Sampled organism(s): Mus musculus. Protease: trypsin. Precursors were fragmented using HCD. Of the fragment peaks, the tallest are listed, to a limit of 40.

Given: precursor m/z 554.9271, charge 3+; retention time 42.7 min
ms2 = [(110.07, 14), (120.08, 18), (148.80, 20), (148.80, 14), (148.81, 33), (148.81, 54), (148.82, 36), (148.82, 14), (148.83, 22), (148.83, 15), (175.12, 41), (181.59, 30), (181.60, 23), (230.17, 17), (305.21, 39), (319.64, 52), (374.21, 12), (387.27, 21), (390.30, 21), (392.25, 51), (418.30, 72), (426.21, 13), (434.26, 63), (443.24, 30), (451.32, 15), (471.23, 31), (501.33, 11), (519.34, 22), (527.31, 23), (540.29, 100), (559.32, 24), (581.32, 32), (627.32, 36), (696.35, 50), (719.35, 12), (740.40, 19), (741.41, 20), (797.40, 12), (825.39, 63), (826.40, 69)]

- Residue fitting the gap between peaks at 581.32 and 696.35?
  Measured gap 115.03 versus residue mass 115.03: a match to aspartate (D).

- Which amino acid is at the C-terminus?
  It is arginine (R).

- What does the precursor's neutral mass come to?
  Subtract 1.00728 from the m/z and multiply the result by 3: 1661.759 Da.

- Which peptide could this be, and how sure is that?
  (+304.21)-EFDELSPS(+79.97)AQR (confident)

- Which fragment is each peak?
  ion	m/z
immonium F	120.08
y1	175.12
tag ion	305.21
y5^2+	319.64
y3	374.21
b1	434.26
y4-H3PO4	443.24
y5-H3PO4	540.29
b2	581.32
y6-H3PO4	627.32
b3	696.35
y7-H3PO4	740.40
a4	797.40
b4	825.39

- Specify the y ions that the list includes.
  y1, y3 and y5.

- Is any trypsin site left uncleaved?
  None present.

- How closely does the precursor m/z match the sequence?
  Referenced to the computed m/z of 554.9280, the error is -1.7 ppm.